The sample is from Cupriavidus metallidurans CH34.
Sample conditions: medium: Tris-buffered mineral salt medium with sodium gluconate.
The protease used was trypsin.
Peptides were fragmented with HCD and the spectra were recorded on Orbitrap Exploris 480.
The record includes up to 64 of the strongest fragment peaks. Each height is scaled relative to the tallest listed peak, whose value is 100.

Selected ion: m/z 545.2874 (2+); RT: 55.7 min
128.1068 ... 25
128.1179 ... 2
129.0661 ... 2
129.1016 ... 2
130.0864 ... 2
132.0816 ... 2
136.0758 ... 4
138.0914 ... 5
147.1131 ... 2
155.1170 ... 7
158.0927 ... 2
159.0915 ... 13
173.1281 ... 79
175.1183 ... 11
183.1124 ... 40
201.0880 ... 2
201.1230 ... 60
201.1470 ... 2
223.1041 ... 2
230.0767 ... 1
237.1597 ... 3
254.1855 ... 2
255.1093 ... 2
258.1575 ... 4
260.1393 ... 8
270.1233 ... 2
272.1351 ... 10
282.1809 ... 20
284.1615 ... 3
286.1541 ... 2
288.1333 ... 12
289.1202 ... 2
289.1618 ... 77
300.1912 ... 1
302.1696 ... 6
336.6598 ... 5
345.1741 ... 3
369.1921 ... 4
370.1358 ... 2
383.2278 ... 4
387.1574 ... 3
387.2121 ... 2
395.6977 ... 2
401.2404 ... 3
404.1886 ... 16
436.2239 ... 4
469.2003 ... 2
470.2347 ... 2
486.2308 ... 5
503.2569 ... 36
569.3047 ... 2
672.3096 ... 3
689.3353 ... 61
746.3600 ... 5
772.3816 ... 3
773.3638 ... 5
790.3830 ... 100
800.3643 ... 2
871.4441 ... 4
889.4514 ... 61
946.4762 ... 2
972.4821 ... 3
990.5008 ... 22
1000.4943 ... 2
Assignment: VTVTWVDNR 99%
Modified residues: none; Intensity explained: 88%; Backbone bonds with an ion: 8 of 8; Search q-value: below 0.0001; Protein: Sulfur oxidation protein (SoxZ) (soxZ, Q1LHT2); Measured neutral mass: 1088.560 Da
Fragment ions:
128.1068 ... 25 "?"
128.1179 ... 2 "?"
129.0661 ... 2 "?"
129.1016 ... 2 "?"
130.0864 ... 2 "?"
132.0816 ... 2 "?"
136.0758 ... 4 "?"
138.0914 ... 5 "?"
147.1131 ... 2 "?"
155.1170 ... 7 "?"
158.0927 ... 2 "y1-NH3+"
159.0915 ... 13 "imm(W)"
173.1281 ... 79 "a2+"
175.1183 ... 11 "y1+"
183.1124 ... 40 "b2-H2O+"
201.0880 ... 2 "?"
201.1230 ... 60 "b2+"
201.1470 ... 2 "?"
223.1041 ... 2 "?"
230.0767 ... 1 "internal DN"
237.1597 ... 3 "?"
254.1855 ... 2 "?"
255.1093 ... 2 "?"
258.1575 ... 4 "internal WV-CO"
260.1393 ... 8 "internal TW-CO"
270.1233 ... 2 "internal TW-H2O"
272.1351 ... 10 "y2-NH3+"
282.1809 ... 20 "b3-H2O+"
284.1615 ... 3 "internal TVT-H2O"
286.1541 ... 2 "internal WV"
288.1333 ... 12 "internal TW"
289.1202 ... 2 "?"
289.1618 ... 77 "y2+"
300.1912 ... 1 "b3+"
302.1696 ... 6 "internal TVT"
336.6598 ... 5 "y5-NH3++"
345.1741 ... 3 "y5++"
369.1921 ... 4 "?"
370.1358 ... 2 "?"
383.2278 ... 4 "b4-H2O+"
387.1574 ... 3 "?"
387.2121 ... 2 "?"
395.6977 ... 2 "y6++"
401.2404 ... 3 "b4+"
404.1886 ... 16 "y3+"
436.2239 ... 4 "y7-H2O++"
469.2003 ... 2 "?"
470.2347 ... 2 "?"
486.2308 ... 5 "y4-NH3+"
503.2569 ... 36 "y4+"
569.3047 ... 2 "b5-H2O+"
672.3096 ... 3 "y5-NH3+"
689.3353 ... 61 "y5+"
746.3600 ... 5 "?"
772.3816 ... 3 "?"
773.3638 ... 5 "y6-NH3+"
790.3830 ... 100 "y6+"
800.3643 ... 2 "?"
871.4441 ... 4 "y7-H2O+"
889.4514 ... 61 "y7+"
946.4762 ... 2 "?"
972.4821 ... 3 "y8-H2O+"
990.5008 ... 22 "y8+"
1000.4943 ... 2 "?"